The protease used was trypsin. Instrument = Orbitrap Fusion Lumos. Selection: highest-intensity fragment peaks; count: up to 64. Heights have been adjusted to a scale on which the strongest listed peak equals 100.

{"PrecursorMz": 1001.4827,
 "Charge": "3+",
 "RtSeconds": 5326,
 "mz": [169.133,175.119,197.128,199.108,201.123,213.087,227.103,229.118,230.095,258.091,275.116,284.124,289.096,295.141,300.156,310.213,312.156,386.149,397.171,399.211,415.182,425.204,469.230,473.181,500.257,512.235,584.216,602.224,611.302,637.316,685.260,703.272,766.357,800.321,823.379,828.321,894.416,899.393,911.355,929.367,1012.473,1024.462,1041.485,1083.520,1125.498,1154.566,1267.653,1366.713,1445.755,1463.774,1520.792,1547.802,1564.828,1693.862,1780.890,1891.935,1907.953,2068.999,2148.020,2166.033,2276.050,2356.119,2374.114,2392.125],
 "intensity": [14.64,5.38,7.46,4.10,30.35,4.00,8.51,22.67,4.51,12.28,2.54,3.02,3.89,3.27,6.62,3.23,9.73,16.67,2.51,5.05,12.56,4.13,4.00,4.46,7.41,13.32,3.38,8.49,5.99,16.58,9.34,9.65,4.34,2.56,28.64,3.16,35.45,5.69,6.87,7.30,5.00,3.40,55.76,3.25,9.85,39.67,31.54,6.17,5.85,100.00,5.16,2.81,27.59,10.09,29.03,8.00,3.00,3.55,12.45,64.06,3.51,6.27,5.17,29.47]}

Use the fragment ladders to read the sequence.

A neutral mass of 3001.426 Da follows from the precursor at m/z 1001.4827 with charge 3+.

y series, C-terminal end first, starting from the mass of water plus a proton (19.018):
y1 175.119: +156.101 = R
y3 399.211: +224.092 = possibly H + S
y4 500.257: +101.046 = T
y5 637.316: +137.059 = H
y6 766.357: +129.041 = E
y7 823.379: +57.022 = G
y8 894.416: +71.037 = A
y9 1041.485: +147.069 = F
y10 1154.566: +113.081 = L/I
y11 1267.653: +113.087 = L/I
y12 1366.713: +99.060 = V
y13 1463.774: +97.061 = P
y14 1564.828: +101.054 = T
y15 1693.862: +129.034 = E
y16 1780.890: +87.028 = S
y18 2068.999: +288.109 = possibly C(+57.02) + K, or C(+57.02) + Q
y19 2166.033: +97.034 = P
y21 2392.125: +226.092 = possibly E + P
From the final y ion to the full peptide (MH+): 610.31 = a gap that this step does not resolve

With a proton (1.007) as the starting point, the b ladder from the N-terminus reads:
b2 229.118: +228.111 = possibly D + L/I, or E + V, or M + P
b3 300.156: +71.038 = A
b4 415.182: +115.026 = D
b5 512.235: +97.053 = P
b6 611.302: +99.067 = V

So far the sequence reads <gap 228.111>ADPV<gap 226.092>P<gap 288.109>SETPVLLFAGEHT<gap 224.092>R, with masses in place of the unread parts. L is written for L/I.

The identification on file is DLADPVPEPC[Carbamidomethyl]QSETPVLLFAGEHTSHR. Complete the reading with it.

DL weighs 228.111, for the gap of 228.111.
PE weighs 226.095, for the gap of 226.092.
C[Carbamidomethyl]Q weighs 288.089, for the gap of 288.109.
SH weighs 224.091, for the gap of 224.092.
Total: 3001.424 Da calculated, 3001.426 Da from the precursor.

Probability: 99%
Annotation: y(1) at 175.12; y(3) at 399.21; y(4) at 500.26; y(5) at 637.32; y(6) at 766.36; y(7) at 823.38; y(8) at 894.42; y(9) at 1041.49; y(10) at 1154.57; y(11) at 1267.65; y(12) at 1366.71; y(13) at 1463.77; y(14) at 1564.83; y(15) at 1693.86; y(16) at 1780.89; y(18) at 2069.00; y(19) at 2166.03; y(19)++ at 1083.52; y(21) at 2392.13; b(2) at 229.12; b(3) at 300.16; b(4) at 415.18; b(5) at 512.24; b(6) at 611.30; y(9)-NH3 at 1024.46; y(13)-H2O at 1445.76; y(14)-NH3 at 1547.80; y(17)-NH3 at 1891.94; y(19)-H2O at 2148.02; y(21)-H2O at 2374.11; b(4)-H2O at 397.17; a(2) at 201.12; internal PV-CO at 169.13; internal PV at 197.13; internal TP at 199.11; internal DP at 213.09; internal PE at 227.10; internal PC[Carbamidomethyl]-CO at 230.10; internal PC[Carbamidomethyl] at 258.09; internal ADP at 284.12; internal C[Carbamidomethyl]Q at 289.10; internal PVL at 310.21; internal DPV at 312.16; internal PC[Carbamidomethyl]Q at 386.15; internal PC[Carbamidomethyl]QS at 473.18; internal PC[Carbamidomethyl]QSE at 602.22; internal PC[Carbamidomethyl]QSET at 703.27